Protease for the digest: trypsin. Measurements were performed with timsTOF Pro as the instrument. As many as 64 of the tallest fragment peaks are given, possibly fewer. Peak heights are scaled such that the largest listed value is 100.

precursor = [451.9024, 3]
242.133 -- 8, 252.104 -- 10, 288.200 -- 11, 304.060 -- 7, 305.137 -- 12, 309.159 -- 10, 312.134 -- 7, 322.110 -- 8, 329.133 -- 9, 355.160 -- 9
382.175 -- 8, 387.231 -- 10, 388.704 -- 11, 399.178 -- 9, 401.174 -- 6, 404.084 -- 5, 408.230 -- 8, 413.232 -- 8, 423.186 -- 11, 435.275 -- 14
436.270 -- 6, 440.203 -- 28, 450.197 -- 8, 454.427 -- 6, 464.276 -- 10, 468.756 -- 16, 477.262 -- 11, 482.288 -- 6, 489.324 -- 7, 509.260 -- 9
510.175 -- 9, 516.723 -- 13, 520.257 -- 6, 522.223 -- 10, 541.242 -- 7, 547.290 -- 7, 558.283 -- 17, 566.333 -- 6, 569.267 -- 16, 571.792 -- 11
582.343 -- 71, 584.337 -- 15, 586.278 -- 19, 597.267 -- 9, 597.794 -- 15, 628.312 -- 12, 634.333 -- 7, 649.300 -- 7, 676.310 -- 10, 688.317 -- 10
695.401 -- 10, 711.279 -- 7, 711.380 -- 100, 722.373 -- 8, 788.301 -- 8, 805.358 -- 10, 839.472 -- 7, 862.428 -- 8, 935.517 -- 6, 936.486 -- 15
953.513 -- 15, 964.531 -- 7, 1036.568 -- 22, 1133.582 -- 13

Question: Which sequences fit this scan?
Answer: WDVNKEFFLR
Estimated confidence: 0.99
Competing matches: none close

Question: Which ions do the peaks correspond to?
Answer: y2 at 288.20 | b3 at 401.17 | y3 at 435.28 | y7-NH3²⁺ at 468.76 | y7²⁺ at 477.26 | y4 at 582.34 | y5 at 711.38 | y6 at 839.47 | y7-H2O at 935.52 | y7-NH3 at 936.49 | y7 at 953.51

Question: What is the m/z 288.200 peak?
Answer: That peak, m/z 288.200, is y2: the last 2 residues (LR), charge 1+.

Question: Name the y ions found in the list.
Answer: y2, y3, y4, y5, y6 and y7.

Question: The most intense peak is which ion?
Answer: You are looking at y5 at m/z 711.380, which corresponds to the last 5 residues (EFFLR), charge 1+.